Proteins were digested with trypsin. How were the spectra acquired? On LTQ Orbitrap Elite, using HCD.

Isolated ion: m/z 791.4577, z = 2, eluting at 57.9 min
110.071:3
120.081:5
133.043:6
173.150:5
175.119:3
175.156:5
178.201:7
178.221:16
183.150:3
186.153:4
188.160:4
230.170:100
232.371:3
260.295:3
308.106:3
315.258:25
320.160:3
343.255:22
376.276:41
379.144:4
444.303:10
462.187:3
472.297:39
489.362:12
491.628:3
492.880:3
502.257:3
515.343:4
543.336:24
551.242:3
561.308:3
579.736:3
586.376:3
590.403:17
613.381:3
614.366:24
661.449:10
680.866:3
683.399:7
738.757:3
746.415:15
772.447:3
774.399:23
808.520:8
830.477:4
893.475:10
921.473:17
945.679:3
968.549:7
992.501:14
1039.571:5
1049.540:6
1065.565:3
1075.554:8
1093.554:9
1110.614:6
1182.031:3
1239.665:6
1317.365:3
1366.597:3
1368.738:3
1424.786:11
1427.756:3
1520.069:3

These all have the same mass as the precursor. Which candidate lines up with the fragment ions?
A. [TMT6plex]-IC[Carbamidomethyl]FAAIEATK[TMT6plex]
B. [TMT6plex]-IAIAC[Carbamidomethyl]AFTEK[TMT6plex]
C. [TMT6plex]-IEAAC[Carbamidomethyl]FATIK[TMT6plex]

The answer is C, [TMT6plex]-IEAAC[Carbamidomethyl]FATIK[TMT6plex]. How many b and y ions match? 3 for A, 3 for B and 17 for C.

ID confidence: 99%
Assigned peaks:
immonium F	120.081
immonium C(cam)	133.043
whole tag	230.170
int C[Carbamidomethyl]F	308.106
a1	315.258
int FAT	320.160
b1	343.255
y1	376.276
int AC[Carbamidomethyl]F	379.144
a2	444.303
b2	472.297
y2	489.362
a3	515.343
b3	543.336
a4	586.376
y3	590.403
b4	614.366
y4	661.449
b5	774.399
y5	808.520
a6	893.475
b6	921.473
y6	968.549
b7	992.501
y7	1039.571
a8	1065.565
b8-H2O	1075.554
b8	1093.554
y8	1110.614
y9	1239.665